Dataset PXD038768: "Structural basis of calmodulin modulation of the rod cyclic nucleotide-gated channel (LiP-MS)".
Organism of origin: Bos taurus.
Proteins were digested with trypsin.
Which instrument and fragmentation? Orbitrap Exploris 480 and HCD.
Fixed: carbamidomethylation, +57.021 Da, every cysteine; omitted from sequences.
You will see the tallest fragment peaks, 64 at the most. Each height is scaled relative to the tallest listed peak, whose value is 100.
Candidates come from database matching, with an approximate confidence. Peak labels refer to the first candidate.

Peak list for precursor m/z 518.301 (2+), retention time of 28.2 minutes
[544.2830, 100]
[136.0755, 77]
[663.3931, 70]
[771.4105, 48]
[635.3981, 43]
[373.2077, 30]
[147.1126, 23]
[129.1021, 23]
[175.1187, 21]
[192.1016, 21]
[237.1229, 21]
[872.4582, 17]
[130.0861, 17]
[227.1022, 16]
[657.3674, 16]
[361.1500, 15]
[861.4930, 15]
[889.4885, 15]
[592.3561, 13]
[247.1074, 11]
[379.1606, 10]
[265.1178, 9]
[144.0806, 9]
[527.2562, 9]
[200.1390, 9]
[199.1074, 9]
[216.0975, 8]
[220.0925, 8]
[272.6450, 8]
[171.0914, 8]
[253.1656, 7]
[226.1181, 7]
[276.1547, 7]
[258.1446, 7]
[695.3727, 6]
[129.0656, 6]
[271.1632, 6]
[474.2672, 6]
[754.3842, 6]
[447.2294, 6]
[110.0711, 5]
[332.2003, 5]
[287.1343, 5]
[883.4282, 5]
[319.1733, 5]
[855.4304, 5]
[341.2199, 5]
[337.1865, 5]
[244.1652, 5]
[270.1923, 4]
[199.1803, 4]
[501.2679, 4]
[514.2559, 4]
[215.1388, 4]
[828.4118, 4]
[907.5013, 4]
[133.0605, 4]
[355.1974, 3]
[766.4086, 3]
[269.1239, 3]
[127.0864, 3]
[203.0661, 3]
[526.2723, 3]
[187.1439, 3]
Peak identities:
663.3931	b7
635.3981	a7
373.2077	y3
147.1126	y1
129.1021	y1-H2O
872.4582	b9-NH3
130.0861	y1-NH3
861.4930	a9
889.4885	b9
592.3561	b6
253.1656	b2-NH3
226.1181	internal PGA
276.1547	y2
258.1446	y2-H2O
695.3727	y7
332.2003	b7++
270.1923	b2
501.2679	y5
355.1974	y3-H2O
766.4086	y8
Match: LRAPPGAPEK (prob. 99%)
PTMs: none
Elemental formula: C46H78N14O13
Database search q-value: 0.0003
From protein: Synaptophysin (SYP, P20488)
Residues: 233-242
Cleavage: one end was not made by the enzyme
Residues the ladder does not order: L1-R2